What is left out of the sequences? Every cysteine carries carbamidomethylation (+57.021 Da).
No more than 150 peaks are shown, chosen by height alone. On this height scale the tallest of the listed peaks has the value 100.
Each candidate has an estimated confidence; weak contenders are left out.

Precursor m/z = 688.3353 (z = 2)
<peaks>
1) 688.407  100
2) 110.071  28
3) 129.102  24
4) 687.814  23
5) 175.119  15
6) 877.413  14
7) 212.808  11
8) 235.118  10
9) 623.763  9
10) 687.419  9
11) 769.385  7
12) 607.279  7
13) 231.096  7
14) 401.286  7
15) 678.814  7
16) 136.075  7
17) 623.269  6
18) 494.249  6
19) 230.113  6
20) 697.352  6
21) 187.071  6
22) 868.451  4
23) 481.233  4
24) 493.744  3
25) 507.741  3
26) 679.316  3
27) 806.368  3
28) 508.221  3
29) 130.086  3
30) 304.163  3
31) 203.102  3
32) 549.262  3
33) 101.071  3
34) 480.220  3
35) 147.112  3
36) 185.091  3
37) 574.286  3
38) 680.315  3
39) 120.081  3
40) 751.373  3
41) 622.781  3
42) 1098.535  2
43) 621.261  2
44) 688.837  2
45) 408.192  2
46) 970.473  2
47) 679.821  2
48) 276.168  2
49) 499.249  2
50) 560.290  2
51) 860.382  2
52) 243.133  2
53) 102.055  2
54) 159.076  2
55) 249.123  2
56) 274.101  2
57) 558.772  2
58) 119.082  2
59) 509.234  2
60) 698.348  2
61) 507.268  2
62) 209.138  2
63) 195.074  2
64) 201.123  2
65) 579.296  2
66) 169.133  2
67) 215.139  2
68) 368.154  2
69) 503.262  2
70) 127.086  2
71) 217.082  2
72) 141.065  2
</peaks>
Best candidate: ADSPHVAQAHTEL
ID confidence: confident
Alternative assignments: none
Molecular formula: C58H90N18O21
Calculated mass: 1374.6528 Da
Error: +2.4 ppm
Backbone bonds with an ion: 9 of 12
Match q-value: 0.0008
Order not shown by the fragments: A1-D2, A7-Q8, T11-E12
Ion assignments:
immonium Q	101.071
immonium E	102.055
immonium H	110.071
a2	159.076
b2	187.071
y2-H2O	243.133
b3	274.101
int HTE	368.154
a5	480.220
y4-H2O	481.233
y9-H2O 2+	494.249
y4	499.249
y9 2+	503.262
b10 2+	507.741
b5	508.221
b11-H2O 2+	549.262
b6	607.279
b12 2+	622.781
y7-H2O	751.373
y7	769.385
b8	806.368
b9-NH3	860.382
y8	868.451
b9	877.413

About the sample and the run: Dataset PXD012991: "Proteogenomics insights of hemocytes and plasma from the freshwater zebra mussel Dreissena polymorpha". The sample comes from Dreissena polymorpha. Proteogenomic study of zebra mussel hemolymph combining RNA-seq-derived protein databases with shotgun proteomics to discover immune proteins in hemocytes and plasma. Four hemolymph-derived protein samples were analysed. The proteins underwent trypsin digestion. Data were collected on Q Exactive.